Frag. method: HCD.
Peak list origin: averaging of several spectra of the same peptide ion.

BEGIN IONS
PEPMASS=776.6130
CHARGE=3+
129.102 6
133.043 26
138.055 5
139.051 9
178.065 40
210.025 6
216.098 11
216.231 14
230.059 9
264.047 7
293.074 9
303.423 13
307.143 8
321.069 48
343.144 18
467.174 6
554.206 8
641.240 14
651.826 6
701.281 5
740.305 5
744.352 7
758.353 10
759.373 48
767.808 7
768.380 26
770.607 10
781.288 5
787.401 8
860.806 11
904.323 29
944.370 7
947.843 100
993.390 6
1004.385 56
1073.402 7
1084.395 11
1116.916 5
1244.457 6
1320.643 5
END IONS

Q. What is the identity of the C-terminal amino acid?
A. Lysine, i.e. K.

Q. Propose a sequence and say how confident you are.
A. C(cam)C(cam)ISSC(cam)C(cam)RPSC(cam)C(cam)VSSC(cam)C(cam)K
Chance of being right: 99%

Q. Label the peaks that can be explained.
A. 947.843 [y(15) 2+], 1004.385 [y(16) 2+], 321.069 [b(2)], 904.323 [y(14) 2+], 133.043 [a(1)], 641.240 [y(5)], 860.806 [y(13) 2+], 770.607 [parent-H2O 3+], 293.074 [a(2)], 307.143 [y(2)], 554.206 [y(4)], 129.102 [y(1)-H2O], 467.174 [y(3)], 1244.457 [y(10)], 740.305 [y(6)]

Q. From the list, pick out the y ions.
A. y2, y3, y4, y5, y6, y10, y13, y14, y15 and y16.

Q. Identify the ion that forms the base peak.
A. You are looking at y(15) 2+ at m/z 947.843, which corresponds to the last 15 residues (SSCCRPSCCVSSCCK), charge 2+.